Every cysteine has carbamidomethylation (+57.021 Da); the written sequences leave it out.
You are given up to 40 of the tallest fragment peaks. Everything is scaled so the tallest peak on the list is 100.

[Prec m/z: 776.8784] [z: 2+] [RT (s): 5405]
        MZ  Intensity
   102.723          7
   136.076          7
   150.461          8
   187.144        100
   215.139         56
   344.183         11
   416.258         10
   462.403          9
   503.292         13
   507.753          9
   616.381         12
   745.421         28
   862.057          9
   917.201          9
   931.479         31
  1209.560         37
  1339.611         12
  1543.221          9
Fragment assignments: 136.076 immonium Y; 187.144 a2; 215.139 b2; 344.183 b3; 416.258 y4; 503.292 y5; 616.381 y6; 745.421 y7; 931.479 y9; 1209.560 y11
Shortlist: {"TLEYDGEEISGLAR": "secure"}
Elemental formula: C66H105N17O26
Monoisotopic mass: 1551.7417 Da
Cleavages seen: 7 of 13
Order taken from the database: T1-L2, Y4-D5, G6-E7, G11-R14

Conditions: Species listed for the study: Homo sapiens and Mus musculus. Sample conditions: material: cerebrospinal fluid. Peptides were produced with trypsin as the protease. Instrument: Q Exactive, HCD.